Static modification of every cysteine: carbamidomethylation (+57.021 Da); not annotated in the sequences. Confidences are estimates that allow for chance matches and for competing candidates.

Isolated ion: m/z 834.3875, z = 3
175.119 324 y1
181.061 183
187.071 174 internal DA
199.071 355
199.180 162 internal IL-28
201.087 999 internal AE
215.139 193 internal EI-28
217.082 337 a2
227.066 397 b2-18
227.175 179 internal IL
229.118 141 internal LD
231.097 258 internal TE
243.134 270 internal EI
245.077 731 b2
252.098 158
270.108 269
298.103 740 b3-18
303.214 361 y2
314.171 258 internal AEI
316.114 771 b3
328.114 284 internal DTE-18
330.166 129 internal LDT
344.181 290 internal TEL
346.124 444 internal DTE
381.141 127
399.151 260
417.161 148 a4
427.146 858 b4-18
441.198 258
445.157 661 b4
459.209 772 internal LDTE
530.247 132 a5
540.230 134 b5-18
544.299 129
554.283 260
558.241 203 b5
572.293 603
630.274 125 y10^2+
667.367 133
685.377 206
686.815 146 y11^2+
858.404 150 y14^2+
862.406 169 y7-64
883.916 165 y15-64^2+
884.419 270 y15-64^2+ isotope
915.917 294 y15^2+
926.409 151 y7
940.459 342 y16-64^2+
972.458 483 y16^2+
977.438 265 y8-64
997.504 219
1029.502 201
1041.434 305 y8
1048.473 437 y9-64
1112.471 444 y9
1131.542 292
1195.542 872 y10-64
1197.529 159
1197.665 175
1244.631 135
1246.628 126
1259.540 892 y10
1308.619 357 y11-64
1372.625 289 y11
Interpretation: EDAEILDTELIFADM[+15.9949]EM[+15.9949]AEKR
How sure: 0.99
Elemental formula: C105H169N25O41S2 | Monoisotopic mass: 2500.1349 Da | Precursor mass error: +2.3 ppm | Neutral mass: 2500.141 Da

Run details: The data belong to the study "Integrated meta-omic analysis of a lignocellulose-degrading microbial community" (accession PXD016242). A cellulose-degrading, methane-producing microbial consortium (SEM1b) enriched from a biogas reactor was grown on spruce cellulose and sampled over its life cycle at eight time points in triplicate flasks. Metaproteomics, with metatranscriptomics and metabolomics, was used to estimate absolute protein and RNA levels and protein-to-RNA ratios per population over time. Sample details: organism: SEM1b microbial consortium (Ruminiclostridium thermocellum, Coprothermobacter proteolyticus, Methanothermobacter thermautotrophicus and others); material: cells from culture; medium: spruce cellulose medium; time: 38 h. The protease used was trypsin. Fragmentation by HCD; spectra measured on Q Exactive.